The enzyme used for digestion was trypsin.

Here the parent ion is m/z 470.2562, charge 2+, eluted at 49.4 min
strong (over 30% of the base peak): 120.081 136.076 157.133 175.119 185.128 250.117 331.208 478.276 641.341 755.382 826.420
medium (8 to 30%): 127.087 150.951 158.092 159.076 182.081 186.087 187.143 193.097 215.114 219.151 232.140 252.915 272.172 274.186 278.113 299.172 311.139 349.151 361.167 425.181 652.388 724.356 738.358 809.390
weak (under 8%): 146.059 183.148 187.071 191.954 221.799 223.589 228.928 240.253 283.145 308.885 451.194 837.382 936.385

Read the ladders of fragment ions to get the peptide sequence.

Precursor m/z 470.2562 at 2+ works out to 938.498 Da neutral mass.

y series, read from the C-terminus, beginning at water plus a proton (19.018):
y1 175.119: +156.101 = R
y2 232.140: +57.021 = G
y3 331.208: +99.068 = V
y4 478.276: +147.068 = F
y5 641.341: +163.065 = Y
y6 755.382: +114.041 = N
y7 826.420: +71.038 = A
Final y -> MH+: 113.09 = L/I

b ladder as read from the N-terminus, with a proton (1.007) as the base:
b2 185.128: +184.121 = a gap, perhaps A + L/I
b3 299.172: +114.044 = N

The matched sequence, LANYFVGR, has a theoretical mass of 938.497 Da. The masses do not tell L from I, so that choice is not read from the ladders.

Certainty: high
Peak annotations: y6 (755.382) | a2 (157.133) | y4 (478.276) | immonium Y (136.076) | y7 (826.420) | b2 (185.128) | y5 (641.341) | y1 (175.119) | y3 (331.208) | immonium F (120.081) | int(NY-CO) (250.117) | y7-NH3 (809.390) | y6-NH3 (738.358) | y2 (232.140) | b3 (299.172) | int(NYF) (425.181) | y2-NH3 (215.114) | int(AN) (186.087) | int(NY) (278.113) | y1-NH3 (158.092) | int(ANY) (349.151) | int(YF) (311.139) | int(YF-CO) (283.145)